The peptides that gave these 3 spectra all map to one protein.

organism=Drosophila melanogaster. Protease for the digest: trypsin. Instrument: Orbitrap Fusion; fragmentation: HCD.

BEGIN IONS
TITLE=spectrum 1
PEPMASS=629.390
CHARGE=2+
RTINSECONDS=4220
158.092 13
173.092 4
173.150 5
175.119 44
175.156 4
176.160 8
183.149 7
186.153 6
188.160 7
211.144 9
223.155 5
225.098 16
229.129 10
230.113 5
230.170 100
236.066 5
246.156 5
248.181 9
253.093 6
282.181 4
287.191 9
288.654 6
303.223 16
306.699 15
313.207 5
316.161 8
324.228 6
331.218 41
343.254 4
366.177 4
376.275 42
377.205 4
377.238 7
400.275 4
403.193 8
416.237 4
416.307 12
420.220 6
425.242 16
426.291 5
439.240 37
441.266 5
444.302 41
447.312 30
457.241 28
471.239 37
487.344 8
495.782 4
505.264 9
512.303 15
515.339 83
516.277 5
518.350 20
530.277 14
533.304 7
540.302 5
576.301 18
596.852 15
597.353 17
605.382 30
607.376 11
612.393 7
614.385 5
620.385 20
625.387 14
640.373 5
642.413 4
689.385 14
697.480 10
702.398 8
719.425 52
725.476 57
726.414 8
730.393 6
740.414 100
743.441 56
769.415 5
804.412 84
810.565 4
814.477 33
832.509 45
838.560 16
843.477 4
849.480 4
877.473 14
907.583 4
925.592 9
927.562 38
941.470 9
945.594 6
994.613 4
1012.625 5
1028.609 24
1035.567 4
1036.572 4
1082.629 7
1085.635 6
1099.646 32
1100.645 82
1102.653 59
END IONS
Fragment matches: whole tag (230.170); b3 (515.339); b5 (725.476); y7 (743.441); y1 (175.119); b1 (331.218); b2 (444.302); y9 (927.562); y8 (814.477); prec-H2O^2 (620.385); b6 (838.560); a1 (303.223); y1-NH3 (158.092); a2 (416.307); a5 (697.480); y2-NH3 (229.129); b7 (925.592); y7-NH3 (726.414); a3 (487.344); y4-NH3 (403.193); y3-NH3 (316.161); y5 (533.304); b4 (612.393); y4 (420.220); internal-PIL (324.228); y5-NH3 (516.277); y2 (246.156); b2-H2O (426.291); b8 (1012.625); b8-H2O (994.613); a6 (810.565); internal-LAP (282.181); b7-H2O (907.583)
Possible identities:
- (tmt)-TLAPILSSAR: secure

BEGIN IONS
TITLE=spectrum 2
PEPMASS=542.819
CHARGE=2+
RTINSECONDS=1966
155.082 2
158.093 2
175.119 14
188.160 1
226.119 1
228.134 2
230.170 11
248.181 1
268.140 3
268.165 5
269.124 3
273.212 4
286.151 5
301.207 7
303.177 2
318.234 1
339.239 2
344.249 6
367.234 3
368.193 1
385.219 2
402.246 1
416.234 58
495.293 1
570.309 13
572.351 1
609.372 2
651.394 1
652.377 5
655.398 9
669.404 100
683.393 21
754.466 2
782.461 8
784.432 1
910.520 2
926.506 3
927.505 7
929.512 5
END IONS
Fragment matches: y6 (669.404); b2 (416.234); b5 (683.393); y1 (175.119); b4 (570.309); whole tag (230.170); a5 (655.398); b6 (782.461); b1 (301.207); y2-NH3 (286.151); y6-NH3 (652.377); internal-PGL (268.165); a1 (273.212); internal-PGLV (367.234); a6 (754.466); internal-VQ (228.134); y1-NH3 (158.093); y3-NH3 (385.219); y2 (303.177); b7 (910.520); internal-PG (155.082); y7 (784.432); internal-PGLVQ (495.293); y3 (402.246); y5 (572.351)
Possible identities:
- (tmt)-ADPGLVQR: secure

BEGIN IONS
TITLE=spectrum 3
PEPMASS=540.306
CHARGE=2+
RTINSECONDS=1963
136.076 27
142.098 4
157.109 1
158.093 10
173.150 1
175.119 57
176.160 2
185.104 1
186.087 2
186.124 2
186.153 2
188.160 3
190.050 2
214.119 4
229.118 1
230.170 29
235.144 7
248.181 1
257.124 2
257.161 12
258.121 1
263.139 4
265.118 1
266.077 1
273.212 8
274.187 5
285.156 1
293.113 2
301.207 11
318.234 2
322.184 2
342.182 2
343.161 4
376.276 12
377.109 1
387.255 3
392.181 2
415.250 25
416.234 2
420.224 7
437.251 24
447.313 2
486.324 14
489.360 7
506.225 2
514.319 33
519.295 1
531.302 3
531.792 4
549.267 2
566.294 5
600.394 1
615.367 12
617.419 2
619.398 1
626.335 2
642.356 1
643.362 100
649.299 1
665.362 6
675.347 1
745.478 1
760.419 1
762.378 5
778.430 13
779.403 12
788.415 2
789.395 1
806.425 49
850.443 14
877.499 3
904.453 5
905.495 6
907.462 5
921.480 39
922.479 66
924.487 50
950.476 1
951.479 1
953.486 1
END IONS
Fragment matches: b4 (643.362); y1 (175.119); b5 (806.425); b3 (514.319); whole tag (230.170); immonium Y (136.076); b2 (415.250); y3 (437.251); a3 (486.324); a5 (778.430); a4 (615.367); y6 (779.403); y2-NH3 (257.161); b1 (301.207); y1-NH3 (158.093); a1 (273.212); internal-YV-CO (235.144); y3-NH3 (420.224); b6 (905.495); y5 (665.362); y4 (566.294); y6-NH3 (762.378); y2 (274.187); internal-NVE (343.161); prec-NH3^2 (531.792); internal-NV (214.119); internal-YV (263.139); a6 (877.499); prec-H2O^2 (531.302); a2 (387.255); internal-NV-CO (186.124); internal-EY (293.113); internal-NVEY (506.225); y4-NH3 (549.267); internal-VEY (392.181); b4-NH3 (626.335); b5-H2O (788.415); internal-VE (229.118); y1-H2O (157.109); internal-EY-CO (265.118); b5-NH3 (789.395)
Possible identities:
- (tmt)-ANVEYVR: secure

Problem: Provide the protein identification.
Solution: RH02475p (Dmel\CG9394, Q9W2L6).

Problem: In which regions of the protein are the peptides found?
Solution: TLAPILSSAR (209-218), ANVEYVR (219-225), ADPGLVQR (586-593).

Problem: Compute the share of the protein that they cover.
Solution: Coverage = 25/679 residues = 4%.